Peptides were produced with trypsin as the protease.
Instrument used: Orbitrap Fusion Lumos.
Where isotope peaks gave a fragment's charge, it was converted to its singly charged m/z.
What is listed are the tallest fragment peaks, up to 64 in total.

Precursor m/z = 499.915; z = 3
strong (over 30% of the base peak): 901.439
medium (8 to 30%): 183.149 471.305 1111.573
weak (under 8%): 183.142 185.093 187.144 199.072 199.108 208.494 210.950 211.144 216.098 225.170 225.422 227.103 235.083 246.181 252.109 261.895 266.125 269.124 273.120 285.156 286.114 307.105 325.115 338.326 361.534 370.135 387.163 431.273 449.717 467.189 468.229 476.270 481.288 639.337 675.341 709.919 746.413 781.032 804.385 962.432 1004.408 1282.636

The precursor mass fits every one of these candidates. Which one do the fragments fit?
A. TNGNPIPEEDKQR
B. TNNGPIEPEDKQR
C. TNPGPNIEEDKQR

A fits best. Matched ions (b and y): 9 for A, 7 for B and 5 for C.

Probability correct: 99%
Fragment matches: 183.149 -> int PI-CO, 199.072 -> b2-NH3, 199.108 -> int PE-CO, 211.144 -> int PI, 216.098 -> b2, 227.103 -> int PE, 269.124 -> int GNP, 273.120 -> b3, 286.114 -> int NGN, 370.135 -> b4-NH3, 387.163 -> b4, 431.273 -> y3, 467.189 -> b5-NH3, 675.341 -> y5, 804.385 -> y6, 901.439 -> y7, 1111.573 -> y9, 1282.636 -> y11